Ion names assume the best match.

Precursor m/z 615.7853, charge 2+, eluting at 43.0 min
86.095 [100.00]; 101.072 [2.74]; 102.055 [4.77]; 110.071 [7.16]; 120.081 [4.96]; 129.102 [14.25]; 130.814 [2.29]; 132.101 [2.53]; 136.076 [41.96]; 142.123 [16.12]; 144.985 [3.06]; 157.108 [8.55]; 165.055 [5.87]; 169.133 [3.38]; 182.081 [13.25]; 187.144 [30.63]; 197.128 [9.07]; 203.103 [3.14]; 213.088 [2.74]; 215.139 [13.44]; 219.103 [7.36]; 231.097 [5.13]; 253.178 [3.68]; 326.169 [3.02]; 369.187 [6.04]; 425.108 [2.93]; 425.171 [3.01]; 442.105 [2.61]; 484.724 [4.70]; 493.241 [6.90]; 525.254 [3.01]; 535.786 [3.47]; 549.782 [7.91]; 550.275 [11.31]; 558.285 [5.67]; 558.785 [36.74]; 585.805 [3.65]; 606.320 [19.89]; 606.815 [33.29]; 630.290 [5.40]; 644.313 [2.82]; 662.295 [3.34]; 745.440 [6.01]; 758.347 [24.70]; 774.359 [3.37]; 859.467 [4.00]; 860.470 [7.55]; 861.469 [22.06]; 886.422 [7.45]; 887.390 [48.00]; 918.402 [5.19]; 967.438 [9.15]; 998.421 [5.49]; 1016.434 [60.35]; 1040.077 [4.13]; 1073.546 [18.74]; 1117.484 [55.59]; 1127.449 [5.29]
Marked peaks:
| m/z | ion |
|---|---|
| 182.081 | y(1) +Y |
| 630.290 | y(4) +REY |
| 758.347 | y(5) +Q |
| 887.390 | y(6) +E |
| 1016.434 | y(7) +E |
| 1117.484 | y(8) +T |
| 215.139 | b(2) +IT |
| 886.422 | b(7) |
| 525.254 | b(8)²⁺ +Y |
| 998.421 | y(7)-H2O |
| 197.128 | b(2)-H2O |
| 326.169 | b(3)-H2O |
| 187.144 | a(2) |
| 203.103 | internal-TE-CO |
| 213.088 | internal-TE-H2O |
| 231.097 | internal-TE |
| 86.095 | immonium L/I |
| 101.072 | immonium Q |
| 102.055 | immonium E |
| 136.076 | immonium Y |
Rank 1: ITEEQREYY - very strong, 99%
Formula: C54H79N13O20
Calculated monoisotopic mass: 1229.5564 Da
Precursor error: -0.3 ppm
Matched intensity: 58%
Source protein: RalBP1-associated Eps domain-containing protein 2 (REPS2, Q8NFH8)
Residues: 278-286
Taxon: Homo sapiens
Precursor neutral mass: 1229.556 Da
Residues the ladder does not order: R6-E7

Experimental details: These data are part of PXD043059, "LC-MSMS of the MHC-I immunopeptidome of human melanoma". Biological source: Homo sapiens. Experimental condition: extract: MHC class I immunoprecipitated peptides. Digestion enzyme: none used. Mass spectrometer: orbitrap.